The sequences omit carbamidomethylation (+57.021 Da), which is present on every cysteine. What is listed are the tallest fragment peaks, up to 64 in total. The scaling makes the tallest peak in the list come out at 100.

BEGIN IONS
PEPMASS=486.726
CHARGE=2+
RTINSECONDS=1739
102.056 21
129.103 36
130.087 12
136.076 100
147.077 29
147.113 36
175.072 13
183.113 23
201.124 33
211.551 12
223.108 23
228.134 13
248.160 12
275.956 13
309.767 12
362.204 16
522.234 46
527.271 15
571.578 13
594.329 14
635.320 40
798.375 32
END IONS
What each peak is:
| m/z | ion |
|---|---|
| 129.103 | y1-H2O+ |
| 130.087 | y1-NH3+ |
| 136.076 | Imm-Y |
| 147.077 | a2+ |
| 147.113 | y1+ |
| 175.072 | b2+ |
| 248.160 | y2+ |
| 362.204 | y3+ |
| 522.234 | y4+ |
| 635.320 | y5+ |
| 798.375 | y6+ |
Possible sequences:
1. SSYLCNTK [99%]
Modifications: only the fixed ones; Intensity explained: 66%; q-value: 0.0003; Order not fixed by the main ion series: none

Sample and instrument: The peptides come from proteins digested with trypsin. Which instrument and fragmentation? Q Exactive and HCD.